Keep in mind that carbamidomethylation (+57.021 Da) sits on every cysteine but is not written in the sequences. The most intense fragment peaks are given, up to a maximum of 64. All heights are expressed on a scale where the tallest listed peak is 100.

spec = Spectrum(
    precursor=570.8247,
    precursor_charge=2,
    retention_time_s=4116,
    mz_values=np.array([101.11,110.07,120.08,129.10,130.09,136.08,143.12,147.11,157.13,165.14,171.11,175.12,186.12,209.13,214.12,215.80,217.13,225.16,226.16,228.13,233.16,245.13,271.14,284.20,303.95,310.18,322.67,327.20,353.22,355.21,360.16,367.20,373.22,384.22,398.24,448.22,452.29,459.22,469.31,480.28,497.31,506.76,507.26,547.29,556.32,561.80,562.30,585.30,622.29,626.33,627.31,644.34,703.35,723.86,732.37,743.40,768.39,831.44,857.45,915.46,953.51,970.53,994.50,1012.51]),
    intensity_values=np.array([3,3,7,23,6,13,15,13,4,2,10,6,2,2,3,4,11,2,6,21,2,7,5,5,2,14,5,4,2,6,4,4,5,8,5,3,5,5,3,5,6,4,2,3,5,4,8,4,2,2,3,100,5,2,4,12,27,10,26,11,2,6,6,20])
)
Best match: GIINVPVGSER, confident, 99%
Mods: none; Formula: C49H85N15O16; Monoisotopic mass: 1139.6299 Da; Error: +4.4 ppm; Bond coverage: 7 of 10; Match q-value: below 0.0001; Protein: Golgi membrane protein 1 (Golm1, Q91XA2); Residues: 367-377; Species: Mus musculus
Peaks accounted for:
| m/z | ion |
|---|---|
| 175.12 | y1 |
| 448.22 | y4 |
| 547.29 | y5 |
| 644.34 | y6 |
| 322.67 | y6 2+ |
| 743.40 | y7 |
| 857.45 | y8 |
| 970.53 | y9 |
| 171.11 | b2 |
| 284.20 | b3 |
| 398.24 | b4 |
| 497.31 | b5 |
| 626.33 | y6-H2O |
| 627.31 | y6-NH3 |
| 953.51 | y9-NH3 |
| 480.28 | b5-NH3 |
| 143.12 | a2 |
| 469.31 | a5 |
| 186.12 | int(NV-CO) |
| 214.12 | int(NV) |
| 228.13 | int(IN) |
| 327.20 | int(INV) |
| 353.22 | int(VPVG) |
Apparently also in the isolation window: KPFPDFVYK [z=2] - y1 147.11, b2 226.16, y2 310.18, b3 373.22, y4 556.32, b5 585.30, b6 732.37, y6 768.39, b7 831.44, y7 915.46, b8 994.50, y8 1012.51

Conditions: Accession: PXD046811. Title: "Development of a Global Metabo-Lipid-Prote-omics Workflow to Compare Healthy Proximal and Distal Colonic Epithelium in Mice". The analysed material came from Mus musculus. Recorded for this sample: genotype: wild type; health: healthy. The protease used was trypsin. Instrument: Q Exactive HF-X (fragmentation by HCD).